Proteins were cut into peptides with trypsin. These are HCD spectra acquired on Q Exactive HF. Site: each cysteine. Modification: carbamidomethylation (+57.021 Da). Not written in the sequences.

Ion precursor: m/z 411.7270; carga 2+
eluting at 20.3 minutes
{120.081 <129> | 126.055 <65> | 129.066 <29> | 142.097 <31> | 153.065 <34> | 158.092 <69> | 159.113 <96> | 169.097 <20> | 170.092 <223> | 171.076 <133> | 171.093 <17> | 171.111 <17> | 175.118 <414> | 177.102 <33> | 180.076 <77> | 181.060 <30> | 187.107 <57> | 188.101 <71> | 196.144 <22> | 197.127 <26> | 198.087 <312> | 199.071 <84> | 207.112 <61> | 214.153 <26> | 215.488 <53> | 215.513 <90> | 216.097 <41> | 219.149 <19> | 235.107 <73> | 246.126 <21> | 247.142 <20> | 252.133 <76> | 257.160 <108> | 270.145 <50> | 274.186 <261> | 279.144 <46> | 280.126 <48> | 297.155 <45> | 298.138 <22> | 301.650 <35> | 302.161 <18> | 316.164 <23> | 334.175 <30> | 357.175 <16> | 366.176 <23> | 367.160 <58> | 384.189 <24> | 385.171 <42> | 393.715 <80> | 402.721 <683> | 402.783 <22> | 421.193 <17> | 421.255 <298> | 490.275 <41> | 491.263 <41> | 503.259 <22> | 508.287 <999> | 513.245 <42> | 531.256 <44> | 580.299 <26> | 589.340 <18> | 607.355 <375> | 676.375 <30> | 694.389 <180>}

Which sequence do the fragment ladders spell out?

A neutral mass of 821.439 Da follows from the precursor at m/z 411.7270 with charge 2+.

y series, reading in from the C-terminus, initial value water plus a proton (19.018):
y1 175.118: +156.100 = R
y2 274.186: +99.068 = V
y3 421.255: +147.069 = F
y4 508.287: +87.032 = S
y5 607.355: +99.068 = V
y6 694.389: +87.034 = S
End of the y ladder to MH+: 128.06 = Q

The matched peptide is QSVSFVR, calculated mass 821.440 Da.

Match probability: 99%
Peak assignments:
120.081 → imm F
158.092 → y1-NH3
159.113 → internal SV-CO
169.097 → internal SV-H2O
175.118 → y1
187.107 → internal SV
188.101 → a2
198.087 → b2-H2O
199.071 → b2-NH3
207.112 → internal SF-CO
216.097 → b2
219.149 → internal FV-CO
235.107 → internal SF
247.142 → internal FV
257.160 → y2-NH3
274.186 → y2
297.155 → b3-H2O
298.138 → b3-NH3
316.164 → internal VSF-H2O
334.175 → internal VSF
384.189 → b4-H2O
385.171 → b4-NH3
402.721 → prec-H2O++
421.255 → y3
490.275 → y4-H2O
491.263 → y4-NH3
508.287 → y4
531.256 → b5-H2O
589.340 → y5-H2O
607.355 → y5
676.375 → y6-H2O
694.389 → y6